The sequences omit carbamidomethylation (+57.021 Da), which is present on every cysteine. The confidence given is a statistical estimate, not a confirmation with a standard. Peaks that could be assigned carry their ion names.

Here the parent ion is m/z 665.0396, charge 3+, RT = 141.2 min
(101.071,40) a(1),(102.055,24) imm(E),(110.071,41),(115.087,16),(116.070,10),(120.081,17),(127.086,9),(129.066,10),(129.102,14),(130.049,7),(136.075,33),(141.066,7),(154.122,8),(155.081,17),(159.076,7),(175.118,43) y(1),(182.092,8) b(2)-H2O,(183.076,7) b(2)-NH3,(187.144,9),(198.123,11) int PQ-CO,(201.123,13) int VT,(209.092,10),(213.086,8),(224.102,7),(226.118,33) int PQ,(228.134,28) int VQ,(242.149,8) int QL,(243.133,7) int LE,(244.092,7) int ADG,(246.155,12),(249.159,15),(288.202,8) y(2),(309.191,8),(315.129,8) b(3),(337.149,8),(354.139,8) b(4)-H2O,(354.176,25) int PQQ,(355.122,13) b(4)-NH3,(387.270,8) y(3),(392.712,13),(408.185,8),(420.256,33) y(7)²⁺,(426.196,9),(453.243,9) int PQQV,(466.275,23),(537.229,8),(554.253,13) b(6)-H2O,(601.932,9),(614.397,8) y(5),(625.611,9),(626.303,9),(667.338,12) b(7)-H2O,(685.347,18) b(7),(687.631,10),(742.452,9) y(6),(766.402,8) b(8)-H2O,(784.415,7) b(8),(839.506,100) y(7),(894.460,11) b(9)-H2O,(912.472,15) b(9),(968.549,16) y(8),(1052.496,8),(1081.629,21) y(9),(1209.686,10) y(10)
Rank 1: QADGVTIVQLEPQQVVLR (99%)
Chemical formula: C87H149N25O28 | Calculated monoisotopic mass: 1992.1004 Da | Share of listed intensity explained: 61% | Species: Brugia malayi | Residues the ladder does not order: Q1-D3, G4-I7, Q14-V15

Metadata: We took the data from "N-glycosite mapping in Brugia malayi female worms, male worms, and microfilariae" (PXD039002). Sample source (organism): Brugia malayi. Experimental condition: material: whole worms; time: adult male; treatment: PNGase F deglycosylation in 18O water; extract: total tryptic peptides (no enrichment). Peptides were generated by digestion with trypsin. Instrument: Q Exactive.